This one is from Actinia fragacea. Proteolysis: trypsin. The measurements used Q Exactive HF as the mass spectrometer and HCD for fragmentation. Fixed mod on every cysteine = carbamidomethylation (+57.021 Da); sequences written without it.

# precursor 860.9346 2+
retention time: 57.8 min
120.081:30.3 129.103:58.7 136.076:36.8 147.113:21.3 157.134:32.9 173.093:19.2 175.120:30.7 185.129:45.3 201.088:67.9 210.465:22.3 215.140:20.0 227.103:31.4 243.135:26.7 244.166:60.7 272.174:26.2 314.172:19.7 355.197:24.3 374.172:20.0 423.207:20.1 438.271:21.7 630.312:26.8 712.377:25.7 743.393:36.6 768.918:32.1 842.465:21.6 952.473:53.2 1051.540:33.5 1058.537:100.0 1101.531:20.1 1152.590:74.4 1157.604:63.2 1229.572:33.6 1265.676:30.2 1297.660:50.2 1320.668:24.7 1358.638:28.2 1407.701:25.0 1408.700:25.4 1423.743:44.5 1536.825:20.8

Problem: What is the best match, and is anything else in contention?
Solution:
1) AELSYVSEVIEEQPK (prob. 99%)

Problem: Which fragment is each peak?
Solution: 147.113 -> y1, 244.166 -> y2, 630.312 -> y5, 743.393 -> y6, 842.465 -> y7, 1058.537 -> y9, 1157.604 -> y10, 1320.668 -> y11, 1407.701 -> y12, 201.088 -> b2, 314.172 -> b3, 129.103 -> y1-H2O, 355.197 -> y3-NH3, 173.093 -> a2, 136.076 -> Y immonium, 1408.700 -> y12 iso1

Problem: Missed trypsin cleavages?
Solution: None present.

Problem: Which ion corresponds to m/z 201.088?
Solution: m/z 201.088 corresponds to b2, i.e. the first 2 residues (AE), charge 1+.

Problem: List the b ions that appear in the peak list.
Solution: b2 and b3.